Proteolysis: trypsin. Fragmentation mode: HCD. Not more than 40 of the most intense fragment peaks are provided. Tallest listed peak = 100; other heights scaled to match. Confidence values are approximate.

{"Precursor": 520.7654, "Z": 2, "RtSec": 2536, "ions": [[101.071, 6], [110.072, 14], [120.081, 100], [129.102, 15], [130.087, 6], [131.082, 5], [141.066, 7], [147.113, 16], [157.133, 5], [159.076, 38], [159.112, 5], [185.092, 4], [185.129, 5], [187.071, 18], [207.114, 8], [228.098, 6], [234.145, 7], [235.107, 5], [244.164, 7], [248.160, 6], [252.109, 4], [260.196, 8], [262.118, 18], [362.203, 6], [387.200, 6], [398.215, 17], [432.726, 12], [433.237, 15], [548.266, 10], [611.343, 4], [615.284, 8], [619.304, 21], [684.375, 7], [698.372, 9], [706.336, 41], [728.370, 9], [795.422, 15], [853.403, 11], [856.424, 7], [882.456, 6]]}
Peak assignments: 159.08 is b2, 398.22 is y7 2+, 147.11 is y1, 795.42 is y7, 129.10 is y1-H2O, 432.73 is y8-H2O 2+, 698.37 is y6, 141.07 is b2-H2O, 130.09 is y1-NH3, 228.10 is b3-H2O, 882.46 is y8, 131.08 is a2, 611.34 is y5
First choice: ASSPSSLTYK
Assignment confidence: 99%
Also possible: none in contention
Molecular formula: C45H73N11O17; Calculated mass: 1039.5186 Da; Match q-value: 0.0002; Stretches of unproven order: A1-S2, S6-Y9